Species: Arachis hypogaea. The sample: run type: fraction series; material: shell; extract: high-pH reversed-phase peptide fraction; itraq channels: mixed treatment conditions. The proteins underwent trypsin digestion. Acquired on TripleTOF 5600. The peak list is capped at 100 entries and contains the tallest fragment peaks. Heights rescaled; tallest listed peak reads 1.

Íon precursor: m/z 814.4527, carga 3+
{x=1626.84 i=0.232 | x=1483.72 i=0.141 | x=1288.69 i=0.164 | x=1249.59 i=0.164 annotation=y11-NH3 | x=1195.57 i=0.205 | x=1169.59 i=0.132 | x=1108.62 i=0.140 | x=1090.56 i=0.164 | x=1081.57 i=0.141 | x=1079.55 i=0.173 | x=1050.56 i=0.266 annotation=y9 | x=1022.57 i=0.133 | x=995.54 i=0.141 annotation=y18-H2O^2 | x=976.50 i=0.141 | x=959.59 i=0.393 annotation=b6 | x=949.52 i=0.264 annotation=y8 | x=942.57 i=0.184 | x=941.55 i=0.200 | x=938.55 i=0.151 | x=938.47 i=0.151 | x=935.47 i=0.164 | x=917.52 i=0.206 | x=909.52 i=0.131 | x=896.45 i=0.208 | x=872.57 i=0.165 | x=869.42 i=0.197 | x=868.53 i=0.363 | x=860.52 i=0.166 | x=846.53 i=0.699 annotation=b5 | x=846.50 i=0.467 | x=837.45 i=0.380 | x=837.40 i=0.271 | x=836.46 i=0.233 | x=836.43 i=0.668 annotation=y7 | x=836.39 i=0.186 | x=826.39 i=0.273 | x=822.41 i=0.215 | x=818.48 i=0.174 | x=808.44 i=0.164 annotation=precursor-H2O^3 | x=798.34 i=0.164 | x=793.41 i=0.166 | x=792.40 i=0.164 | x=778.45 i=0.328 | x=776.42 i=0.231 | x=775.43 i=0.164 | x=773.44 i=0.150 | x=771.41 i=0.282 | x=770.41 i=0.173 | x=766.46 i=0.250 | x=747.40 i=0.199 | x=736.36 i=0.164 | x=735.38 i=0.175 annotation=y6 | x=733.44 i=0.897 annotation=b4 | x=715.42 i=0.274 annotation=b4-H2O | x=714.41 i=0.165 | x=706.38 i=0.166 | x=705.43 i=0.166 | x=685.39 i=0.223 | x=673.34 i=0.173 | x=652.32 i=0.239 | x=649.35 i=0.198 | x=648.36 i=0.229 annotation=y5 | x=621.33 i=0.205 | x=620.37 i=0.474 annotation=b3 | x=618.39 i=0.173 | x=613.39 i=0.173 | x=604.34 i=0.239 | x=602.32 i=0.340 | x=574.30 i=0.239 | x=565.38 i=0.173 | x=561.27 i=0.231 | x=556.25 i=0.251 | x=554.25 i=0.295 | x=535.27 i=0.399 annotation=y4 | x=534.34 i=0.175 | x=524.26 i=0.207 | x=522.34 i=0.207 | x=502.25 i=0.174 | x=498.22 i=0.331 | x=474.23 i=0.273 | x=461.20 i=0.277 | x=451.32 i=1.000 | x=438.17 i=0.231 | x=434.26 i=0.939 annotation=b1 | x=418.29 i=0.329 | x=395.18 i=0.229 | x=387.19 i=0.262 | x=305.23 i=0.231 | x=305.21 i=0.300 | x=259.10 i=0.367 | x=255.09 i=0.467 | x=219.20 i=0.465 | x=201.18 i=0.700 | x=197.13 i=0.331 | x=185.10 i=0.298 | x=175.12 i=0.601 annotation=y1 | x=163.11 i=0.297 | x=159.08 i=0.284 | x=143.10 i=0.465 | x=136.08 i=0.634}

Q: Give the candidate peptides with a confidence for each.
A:
1. [+304.2054]-EVSLLLSEDTTITSLMQTR: 99%

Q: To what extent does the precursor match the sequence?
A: Computed m/z 814.4419, giving +13.3 ppm error.

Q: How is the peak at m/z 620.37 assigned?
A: m/z 620.37 is labelled b3, which refers to the first 3 residues (EVS), charge 1+.

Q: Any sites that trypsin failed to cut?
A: No missed cleavages.

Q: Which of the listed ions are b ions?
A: b1, b3, b4, b5 and b6.